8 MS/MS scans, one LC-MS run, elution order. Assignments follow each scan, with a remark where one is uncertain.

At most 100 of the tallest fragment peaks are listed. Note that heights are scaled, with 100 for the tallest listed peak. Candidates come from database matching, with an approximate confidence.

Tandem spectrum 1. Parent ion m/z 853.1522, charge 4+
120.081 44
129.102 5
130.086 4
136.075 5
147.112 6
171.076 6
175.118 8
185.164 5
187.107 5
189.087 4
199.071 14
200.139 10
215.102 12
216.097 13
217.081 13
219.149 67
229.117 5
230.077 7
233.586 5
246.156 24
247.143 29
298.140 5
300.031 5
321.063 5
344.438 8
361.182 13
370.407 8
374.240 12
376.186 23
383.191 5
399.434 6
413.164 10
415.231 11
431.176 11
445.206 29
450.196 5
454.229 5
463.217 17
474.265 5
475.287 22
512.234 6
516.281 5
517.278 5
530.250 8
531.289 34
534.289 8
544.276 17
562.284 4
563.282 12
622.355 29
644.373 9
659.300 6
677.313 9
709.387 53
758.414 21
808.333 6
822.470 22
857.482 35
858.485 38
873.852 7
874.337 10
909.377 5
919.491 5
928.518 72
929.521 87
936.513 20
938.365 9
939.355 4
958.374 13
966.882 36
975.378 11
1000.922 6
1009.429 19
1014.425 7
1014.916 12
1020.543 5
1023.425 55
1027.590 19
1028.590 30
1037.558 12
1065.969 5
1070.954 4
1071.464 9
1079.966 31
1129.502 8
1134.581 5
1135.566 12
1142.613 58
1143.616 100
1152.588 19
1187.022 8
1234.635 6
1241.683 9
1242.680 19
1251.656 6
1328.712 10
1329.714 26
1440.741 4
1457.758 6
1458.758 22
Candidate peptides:
1. NDYDQTHTPMFHQMEGLIVDTNISFTNLK, 0.99
Modifications: none
Chemical formula: C149H225N39O49S2
Intensity explained: 32%
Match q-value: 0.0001
Protein match: Phenylalanine--tRNA ligase alpha subunit (pheS, P67037)
Position in protein: 196-224
Stretches of unproven order: N1-D2, Y3-H7, P9-Q13, N27-L28
Assignments: 1023.425 is b17(2+), 709.387 is y6, 120.081 is immonium F, 966.882 is b16(2+), 1079.966 is b18(2+), 622.355 is y5, 822.470 is y7, 475.287 is y4, 936.513 is y8, 1152.588 is y10, 958.374 is b16-NH3(2+), 1135.566 is y10-NH3, 374.240 is y3, 1037.558 is y9, 1014.916 is b17-NH3(2+), 975.378 is b8, 874.337 is b7, 1071.464 is b18-NH3(2+), 938.365 is b15(2+), 1187.022 is b20(2+), 1129.502 is b19(2+), 1014.425 is b17-H2O(2+), 873.852 is b14(2+), 230.077 is b2, 147.112 is y1, 808.333 is b13(2+), 1234.635 is y11-NH3, 1251.656 is y11, 1134.581 is y10-H2O, 136.075 is immonium Y, 129.102 is y1-H2O, 919.491 is y8-NH3, 450.196 is SFTN internal, 1020.543 is y9-NH3, 1070.954 is b18-H2O(2+), 130.086 is y1-NH3
Likely co-fragmented peptide: FVESVDVAVNLGIDAR, 2+, precursor 852.45. Ions: 175.118 is y1, 246.156 is y2, 247.143 is b2, 361.182 is y3, 376.186 is b3, 463.217 is b4, 474.265 is y4, 531.289 is y5, 562.284 is b5, 644.373 is y6, 677.313 is b6, 758.414 is y7, 857.482 is y8, 928.518 is y9, 1027.590 is y10, 1142.613 is y11, 1241.683 is y12, 1328.712 is y13, 1457.758 is y14

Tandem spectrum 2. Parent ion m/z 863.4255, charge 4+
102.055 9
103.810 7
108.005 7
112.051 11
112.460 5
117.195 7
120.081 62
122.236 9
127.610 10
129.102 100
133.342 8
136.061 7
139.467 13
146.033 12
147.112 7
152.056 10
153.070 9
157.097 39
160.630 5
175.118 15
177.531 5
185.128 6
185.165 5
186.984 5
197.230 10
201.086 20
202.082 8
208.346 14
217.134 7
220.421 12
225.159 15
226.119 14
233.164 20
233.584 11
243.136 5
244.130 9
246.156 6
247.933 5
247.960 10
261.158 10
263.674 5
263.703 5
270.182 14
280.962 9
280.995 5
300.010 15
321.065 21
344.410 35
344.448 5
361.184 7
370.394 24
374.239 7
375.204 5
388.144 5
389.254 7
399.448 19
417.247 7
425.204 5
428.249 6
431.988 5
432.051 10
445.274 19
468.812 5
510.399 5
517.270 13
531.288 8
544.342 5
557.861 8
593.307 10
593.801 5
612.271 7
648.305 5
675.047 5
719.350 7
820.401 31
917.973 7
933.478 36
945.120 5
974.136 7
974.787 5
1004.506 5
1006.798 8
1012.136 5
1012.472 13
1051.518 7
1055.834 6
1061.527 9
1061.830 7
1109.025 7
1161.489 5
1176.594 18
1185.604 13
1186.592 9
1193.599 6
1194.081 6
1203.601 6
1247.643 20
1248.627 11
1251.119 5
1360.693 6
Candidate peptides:
1. GVLFNSGEFNGLDHEAAFNAIADKLTAMGVGER, 0.99
Modifications: none
Chemical formula: C151H232N42O49S
Intensity explained: 40%
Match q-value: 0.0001
Protein match: Leucine--tRNA ligase (leuS, Q8XBN8)
Position in protein: 379-411
Stretches of unproven order: G1-V2, G7-N10, G11-E15, A16-I21, D23-K24, G29-V30, G31-E32
Assignments: 129.102 is a2, 120.081 is immonium F, 157.097 is b2, 933.478 is y9, 820.401 is y8, 1247.643 is y12, 1176.594 is y11, 175.118 is y1, 270.182 is b3, 1012.472 is y29(3+) 13C, 517.270 is y5, 102.055 is immonium E, 531.288 is b5, 389.254 is a4, 917.973 is y18(2+), 719.350 is y7, 417.247 is b4, 974.136 is y28(3+), 361.184 is y3, 428.249 is IADK internal, 1193.599 is y23(2+), 375.204 is LFN internal, 388.144 is NSGE internal, 648.305 is y6, 945.120 is y27(3+), 1012.136 is y29(3+)

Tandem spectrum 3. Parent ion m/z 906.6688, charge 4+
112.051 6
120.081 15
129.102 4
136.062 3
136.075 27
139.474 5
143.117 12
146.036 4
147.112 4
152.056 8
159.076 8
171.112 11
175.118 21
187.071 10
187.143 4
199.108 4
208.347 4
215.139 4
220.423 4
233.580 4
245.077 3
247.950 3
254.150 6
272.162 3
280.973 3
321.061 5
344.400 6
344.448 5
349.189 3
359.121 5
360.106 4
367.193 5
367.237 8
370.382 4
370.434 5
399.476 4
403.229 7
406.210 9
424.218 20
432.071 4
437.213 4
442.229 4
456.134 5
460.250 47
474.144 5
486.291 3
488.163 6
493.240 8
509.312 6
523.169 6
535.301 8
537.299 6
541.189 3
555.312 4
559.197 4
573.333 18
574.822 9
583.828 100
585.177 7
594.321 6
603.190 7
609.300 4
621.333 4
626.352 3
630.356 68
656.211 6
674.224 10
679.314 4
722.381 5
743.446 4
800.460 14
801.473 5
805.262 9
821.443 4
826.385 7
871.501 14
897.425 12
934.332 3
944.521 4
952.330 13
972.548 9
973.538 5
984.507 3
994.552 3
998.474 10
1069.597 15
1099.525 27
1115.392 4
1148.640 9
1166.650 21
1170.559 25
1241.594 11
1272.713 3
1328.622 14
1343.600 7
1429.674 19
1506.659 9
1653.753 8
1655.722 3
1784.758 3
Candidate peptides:
1. DAGDDEAMFYDEDYVTALEHGLPPTAGLGIGIDR, 0.99
Modifications: none
Chemical formula: C158H235N39O57S
Intensity explained: 58%
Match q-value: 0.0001
Protein match: Lysine--tRNA ligase (lysS, Q8XD57)
Position in protein: 448-481
Stretches of unproven order: D1-A2, G3-D4, D11-V15, T16-L22, I32-D33
Assignments: 583.828 is y12(2+), 630.356 is y6, 460.250 is y4, 136.075 is immonium Y, 175.118 is y1, 1166.650 is y12, 424.218 is PPTAG internal, 573.333 is y5, 1069.597 is y11, 120.081 is immonium F, 800.460 is y8, 871.501 is y9, 952.330 is b9, 674.224 is b7, 187.071 is b2, 574.822 is y12-H2O(2+), 1148.640 is y12-H2O, 805.262 is b8, 972.548 is y10, 535.301 is y11(2+), 159.076 is a2, 603.190 is b6, 403.229 is y3, 585.177 is b6-H2O, 537.299 is PPTAGL internal, 656.211 is b7-H2O, 523.169 is YDED internal, 359.121 is b4, 456.134 is b5-H2O, 474.144 is b5, 1115.392 is b10, 944.521 is y19(2+), 437.213 is LEHG internal, 199.108 is PT internal, 743.446 is y7, 934.332 is b9-H2O, 245.077 is DE internal
Likely co-fragmented peptide: GITITSAATTAFWSGMAK, 2+, precursor 907.46. Ions: 147.112 is y1, 171.112 is b2, 272.162 is b3, 349.189 is y3, 406.210 is y4, 486.291 is b5, 493.240 is y5, 826.385 is y7, 897.425 is y8, 998.474 is y9, 1099.525 is y10, 1170.559 is y11, 1241.594 is y12, 1328.622 is y13, 1429.674 is y14

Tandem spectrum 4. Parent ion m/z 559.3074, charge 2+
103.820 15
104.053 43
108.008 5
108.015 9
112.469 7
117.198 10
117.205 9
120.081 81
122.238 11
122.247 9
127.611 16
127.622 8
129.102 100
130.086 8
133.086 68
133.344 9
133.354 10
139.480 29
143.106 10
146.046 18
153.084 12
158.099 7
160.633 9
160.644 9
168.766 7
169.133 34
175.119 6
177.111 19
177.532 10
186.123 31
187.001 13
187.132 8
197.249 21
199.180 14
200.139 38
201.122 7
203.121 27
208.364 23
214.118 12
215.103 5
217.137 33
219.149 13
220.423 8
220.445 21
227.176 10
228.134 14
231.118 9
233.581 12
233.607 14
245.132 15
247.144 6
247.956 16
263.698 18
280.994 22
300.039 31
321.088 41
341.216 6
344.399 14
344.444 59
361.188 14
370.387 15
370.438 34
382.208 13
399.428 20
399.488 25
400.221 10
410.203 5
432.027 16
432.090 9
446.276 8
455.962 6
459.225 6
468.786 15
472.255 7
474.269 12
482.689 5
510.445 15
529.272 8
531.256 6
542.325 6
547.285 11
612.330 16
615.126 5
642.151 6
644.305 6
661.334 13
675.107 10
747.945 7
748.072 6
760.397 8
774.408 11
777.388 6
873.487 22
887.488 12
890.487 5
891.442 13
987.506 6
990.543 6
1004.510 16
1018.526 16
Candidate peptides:
1. LLMNDGLVSR, 0.90
Modifications: none
Chemical formula: C47H84N14O15S
Intensity explained: 8%
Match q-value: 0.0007
Protein match: AsmA family protein YhjG (yhjG, P37645)
Position in protein: 529-538
Stretches of unproven order: D5-G6, L7-S9
Assignments: 104.053 is immonium M, 1004.510 is y9, 199.180 is a2, 891.442 is y8, 227.176 is b2, 760.397 is y7, 472.255 is b4, 644.305 is b6, 175.119 is y1, 987.506 is y9-NH3

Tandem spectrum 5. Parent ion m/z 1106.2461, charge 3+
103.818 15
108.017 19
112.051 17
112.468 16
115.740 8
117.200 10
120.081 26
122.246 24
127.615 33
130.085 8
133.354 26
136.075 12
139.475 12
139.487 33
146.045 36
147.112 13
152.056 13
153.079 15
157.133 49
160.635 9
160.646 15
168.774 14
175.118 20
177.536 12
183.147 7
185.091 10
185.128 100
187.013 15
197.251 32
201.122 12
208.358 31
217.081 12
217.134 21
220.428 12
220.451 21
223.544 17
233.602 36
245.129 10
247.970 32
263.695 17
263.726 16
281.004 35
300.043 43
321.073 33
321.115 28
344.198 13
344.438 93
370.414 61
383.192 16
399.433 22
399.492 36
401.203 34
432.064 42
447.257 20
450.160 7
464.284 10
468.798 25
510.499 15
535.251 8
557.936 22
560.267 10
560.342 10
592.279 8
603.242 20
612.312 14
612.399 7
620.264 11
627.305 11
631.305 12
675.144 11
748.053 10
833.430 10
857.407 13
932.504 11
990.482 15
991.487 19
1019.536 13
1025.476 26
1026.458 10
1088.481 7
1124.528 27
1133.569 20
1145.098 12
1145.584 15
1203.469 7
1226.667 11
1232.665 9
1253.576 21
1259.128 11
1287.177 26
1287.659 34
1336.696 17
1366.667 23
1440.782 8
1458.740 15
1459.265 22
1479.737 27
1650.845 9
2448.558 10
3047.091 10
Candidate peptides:
1. IATDPFVGNLTFFRVYSGVVNSGDTVLNSVK, 0.90
Modifications: none
Chemical formula: C151H234N38O46
Intensity explained: 22%
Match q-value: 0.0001
Protein match: Elongation factor G (fusA, P0A6N0)
Position in protein: 324-354
Stretches of unproven order: I1-A2, T3-D4, P5-F6, G8-L10, T11-V19, G23-V26, N28-V30
Assignments: 185.128 is b2, 157.133 is a2, 401.203 is b4, 120.081 is immonium F, 1287.177 is y24(2+), 1133.569 is y11, 447.257 is y4, 1336.696 is y25(2+), 383.192 is b4-H2O, 1458.740 is y27(2+), 344.198 is PFV internal, 1019.536 is y10, 147.112 is y1, 1145.098 is y21(2+), 136.075 is immonium Y, 627.305 is b6-H2O, 932.504 is y9, 560.342 is y5, 1232.665 is y12, 130.085 is y1-NH3

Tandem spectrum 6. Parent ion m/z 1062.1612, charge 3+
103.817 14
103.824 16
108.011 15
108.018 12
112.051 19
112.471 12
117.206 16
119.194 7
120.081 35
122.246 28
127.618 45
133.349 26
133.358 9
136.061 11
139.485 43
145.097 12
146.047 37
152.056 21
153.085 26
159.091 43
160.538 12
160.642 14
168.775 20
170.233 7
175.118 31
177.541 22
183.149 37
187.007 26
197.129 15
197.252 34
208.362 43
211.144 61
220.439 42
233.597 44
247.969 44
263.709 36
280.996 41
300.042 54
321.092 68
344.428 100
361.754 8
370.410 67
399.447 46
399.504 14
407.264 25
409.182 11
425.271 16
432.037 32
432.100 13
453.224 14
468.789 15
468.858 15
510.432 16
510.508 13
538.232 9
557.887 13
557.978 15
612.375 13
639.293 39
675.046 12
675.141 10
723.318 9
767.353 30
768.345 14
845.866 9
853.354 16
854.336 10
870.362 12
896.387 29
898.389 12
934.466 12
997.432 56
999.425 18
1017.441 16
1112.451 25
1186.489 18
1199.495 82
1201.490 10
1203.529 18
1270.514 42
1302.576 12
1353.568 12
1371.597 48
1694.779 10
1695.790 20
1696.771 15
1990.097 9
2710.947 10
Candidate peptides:
1. FFNEQGFFWVSTPLITASDTEGAGEMFR, 0.99
Modifications: none
Chemical formula: C147H206N34O44S
Intensity explained: 32%
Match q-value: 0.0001
Protein match: Asparagine--tRNA ligase (asnS, P58694)
Position in protein: 151-178
Stretches of unproven order: F1-N3, Q5-G6, S11-T12, P13-I15, G22-A23, G24-E25, M26-F27
Assignments: 1199.495 is y11, 997.432 is y9, 1371.597 is y13, 159.091 is immonium W, 1270.514 is y12, 639.293 is y5, 120.081 is immonium F, 175.118 is y1, 767.353 is y7, 896.387 is y8, 153.085 is y2-NH3(2+), 1112.451 is y10, 1695.790 is y16 13C, 999.425 is b8-H2O, 1186.489 is b9-NH3, 1203.529 is b9, 853.354 is b7-NH3, 1017.441 is b8, 425.271 is TPLI internal, 453.224 is y3, 870.362 is b7, 1353.568 is y13-H2O, 1302.576 is b10, 409.182 is b3, 1694.779 is y16, 723.318 is b6, 538.232 is b4

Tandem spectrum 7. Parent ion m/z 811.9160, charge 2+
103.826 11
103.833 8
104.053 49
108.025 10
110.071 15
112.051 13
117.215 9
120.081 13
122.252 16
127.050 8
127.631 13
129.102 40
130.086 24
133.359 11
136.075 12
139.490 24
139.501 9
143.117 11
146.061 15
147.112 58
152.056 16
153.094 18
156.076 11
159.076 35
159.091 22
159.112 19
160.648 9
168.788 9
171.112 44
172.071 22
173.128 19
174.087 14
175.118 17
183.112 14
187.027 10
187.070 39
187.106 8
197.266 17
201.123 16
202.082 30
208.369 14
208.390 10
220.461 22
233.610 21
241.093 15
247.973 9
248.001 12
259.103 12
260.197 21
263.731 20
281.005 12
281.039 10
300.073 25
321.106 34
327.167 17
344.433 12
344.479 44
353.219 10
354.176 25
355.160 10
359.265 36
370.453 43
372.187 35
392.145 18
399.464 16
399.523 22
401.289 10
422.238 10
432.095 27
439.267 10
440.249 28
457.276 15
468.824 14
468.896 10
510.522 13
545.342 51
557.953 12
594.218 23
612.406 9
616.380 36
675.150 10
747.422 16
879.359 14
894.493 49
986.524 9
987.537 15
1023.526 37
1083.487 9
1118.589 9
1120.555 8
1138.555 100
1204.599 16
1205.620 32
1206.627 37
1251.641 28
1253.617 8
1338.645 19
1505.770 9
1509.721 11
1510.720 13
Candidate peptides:
1. IGNSLDEFMAWVLK, 0.99
Modifications: none
Chemical formula: C75H115N17O21S
Intensity explained: 39%
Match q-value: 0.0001
Protein match: DNA polymerase (2, P03680)
Position in protein: 40-53
Stretches of unproven order: N3-S4
Assignments: 1138.555 is y9, 147.112 is y1, 545.342 is y4, 104.053 is immonium M, 894.493 is y7, 171.112 is b2, 129.102 is y1-H2O, 1023.526 is y8, 616.380 is y5, 359.265 is y3, 372.187 is b4, 1251.641 is y10, 354.176 is b4-H2O, 130.086 is y1-NH3, 159.091 is immonium W, 260.197 is y2, 392.145 is DEF internal, 747.422 is y6, 241.093 is GNS-H2O internal, 120.081 is immonium F, 1510.720 is y13 13C, 259.103 is GNS internal, 1509.721 is y13, 143.117 is a2, 355.160 is b4-NH3, 1120.555 is y9-H2O

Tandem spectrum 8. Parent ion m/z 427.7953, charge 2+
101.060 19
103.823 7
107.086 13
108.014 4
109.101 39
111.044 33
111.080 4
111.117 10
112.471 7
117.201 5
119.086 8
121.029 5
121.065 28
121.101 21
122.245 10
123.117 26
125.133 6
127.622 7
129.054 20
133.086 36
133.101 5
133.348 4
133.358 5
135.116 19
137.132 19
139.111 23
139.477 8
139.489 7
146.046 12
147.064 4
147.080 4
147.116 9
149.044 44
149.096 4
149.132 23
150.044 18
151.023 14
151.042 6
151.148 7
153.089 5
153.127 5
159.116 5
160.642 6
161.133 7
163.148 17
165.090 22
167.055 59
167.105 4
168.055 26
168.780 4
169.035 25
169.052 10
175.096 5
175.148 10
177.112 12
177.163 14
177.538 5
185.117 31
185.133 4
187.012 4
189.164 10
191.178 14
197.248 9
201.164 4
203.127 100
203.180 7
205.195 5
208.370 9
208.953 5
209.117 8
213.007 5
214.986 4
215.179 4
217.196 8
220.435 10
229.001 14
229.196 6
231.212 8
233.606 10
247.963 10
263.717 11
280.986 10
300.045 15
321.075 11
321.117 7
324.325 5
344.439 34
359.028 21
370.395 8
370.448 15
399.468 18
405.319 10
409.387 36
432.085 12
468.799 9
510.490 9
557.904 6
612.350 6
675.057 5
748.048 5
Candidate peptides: none found

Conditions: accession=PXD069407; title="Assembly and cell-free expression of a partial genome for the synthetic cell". Recorded for this sample: material: cell-free expression reaction (PURE system); time: 16 h at 37 °C; extract: tryptic digest. Enzyme used for proteolysis: trypsin. Acquisition instrument: Q Exactive.